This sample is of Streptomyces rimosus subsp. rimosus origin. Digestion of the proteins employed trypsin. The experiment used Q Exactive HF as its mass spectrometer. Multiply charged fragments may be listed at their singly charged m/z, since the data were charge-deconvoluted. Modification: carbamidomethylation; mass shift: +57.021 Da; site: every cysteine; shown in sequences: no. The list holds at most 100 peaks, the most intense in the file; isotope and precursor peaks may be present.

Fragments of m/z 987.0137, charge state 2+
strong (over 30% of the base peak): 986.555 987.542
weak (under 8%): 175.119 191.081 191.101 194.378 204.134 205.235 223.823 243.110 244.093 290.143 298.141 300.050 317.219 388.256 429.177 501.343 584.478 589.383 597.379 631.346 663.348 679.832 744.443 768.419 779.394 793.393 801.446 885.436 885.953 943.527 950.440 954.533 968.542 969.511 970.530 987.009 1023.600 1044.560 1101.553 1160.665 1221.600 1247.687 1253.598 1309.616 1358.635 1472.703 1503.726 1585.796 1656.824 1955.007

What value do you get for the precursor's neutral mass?
That works out to 1972.013 Da: (m/z − 1.00728) × 2.

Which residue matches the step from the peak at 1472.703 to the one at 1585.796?
Taking the difference yields 113.093, in agreement with leucine or isoleucine (L/I), residue mass 113.084.

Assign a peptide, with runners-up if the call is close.
AGNEGPTVSHGTIHNIAIGK - near certain

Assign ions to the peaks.
| m/z | ion |
|---|---|
| 204.134 | y(2) |
| 317.219 | y(3) |
| 388.256 | y(4) |
| 501.343 | y(5) |
| 1023.600 | y(10) |
| 1160.665 | y(11) |
| 1247.687 | y(12) |
| 801.446 | y(16)^2 |
| 243.110 | b(3) |
| 429.177 | b(5) |
| 950.440 | b(10) |
| 1221.600 | b(13) |
| 1358.635 | b(14) |
| 679.832 | b(14)^2 |
| 1472.703 | b(15) |
| 1585.796 | b(16) |
| 793.393 | b(16)^2 |
| 1656.824 | b(17) |
| 885.436 | b(18)^2 |
| 244.093 | internal NE |

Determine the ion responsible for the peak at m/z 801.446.
Ion: y(16)^2. m/z: 801.446. Corresponds to the last 16 residues (GPTVSHGTIHNIAIGK), charge 2+.

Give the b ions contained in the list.
b3, b5, b10, b13, b14, b15, b16, b17 and b18.

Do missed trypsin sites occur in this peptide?
Missed sites: 0.

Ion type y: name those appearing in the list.
y2, y3, y4, y5, y10, y11, y12 and y16.